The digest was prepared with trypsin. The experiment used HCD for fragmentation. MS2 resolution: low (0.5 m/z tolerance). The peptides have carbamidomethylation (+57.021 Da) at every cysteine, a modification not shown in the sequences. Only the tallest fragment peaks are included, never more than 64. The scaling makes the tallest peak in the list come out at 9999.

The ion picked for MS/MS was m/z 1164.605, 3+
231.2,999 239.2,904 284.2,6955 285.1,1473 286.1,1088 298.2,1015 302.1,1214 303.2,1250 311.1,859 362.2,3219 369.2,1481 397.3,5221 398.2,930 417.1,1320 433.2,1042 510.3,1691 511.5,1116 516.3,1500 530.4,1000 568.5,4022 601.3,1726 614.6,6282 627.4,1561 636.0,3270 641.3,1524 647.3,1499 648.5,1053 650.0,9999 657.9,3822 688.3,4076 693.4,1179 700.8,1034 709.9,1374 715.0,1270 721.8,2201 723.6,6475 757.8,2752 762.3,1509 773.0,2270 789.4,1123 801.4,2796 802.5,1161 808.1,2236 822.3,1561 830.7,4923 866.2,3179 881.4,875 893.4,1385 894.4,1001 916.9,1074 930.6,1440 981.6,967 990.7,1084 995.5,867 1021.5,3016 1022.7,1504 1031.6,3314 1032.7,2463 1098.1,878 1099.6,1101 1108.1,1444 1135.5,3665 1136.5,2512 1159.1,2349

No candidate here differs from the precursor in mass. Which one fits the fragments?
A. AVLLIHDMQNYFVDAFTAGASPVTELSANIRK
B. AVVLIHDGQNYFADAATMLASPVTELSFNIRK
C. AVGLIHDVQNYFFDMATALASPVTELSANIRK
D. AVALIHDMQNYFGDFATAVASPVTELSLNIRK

A, that is, AVLLIHDMQNYFVDAFTAGASPVTELSANIRK.

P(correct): 99%
Fragment assignments:
284.2,b3
303.2,y2
369.2,a4
397.3,b4
510.3,b5
516.3,y9(2+)
530.4,y4
568.5,b10(2+)
601.3,y5
647.3,b6
650.0,b11(2+) or y19(3+)
657.9,y12(2+)
688.3,y6
693.4,y13(2+)
723.6,b12(2+)
762.3,b7
773.0,b13(2+)
801.4,y7
802.5,y7 iso1
808.1,y16(2+)
830.7,b14(2+)
866.2,b15(2+)
881.4,y17(2+)
893.4,b8
894.4,b8 iso1
916.9,y18(2+)
930.6,y8 or b16-H2O(2+)
1021.5,b9
1022.7,b9 iso1
1031.6,y9
1032.7,y9 iso1
1135.5,b10
1136.5,b10 iso1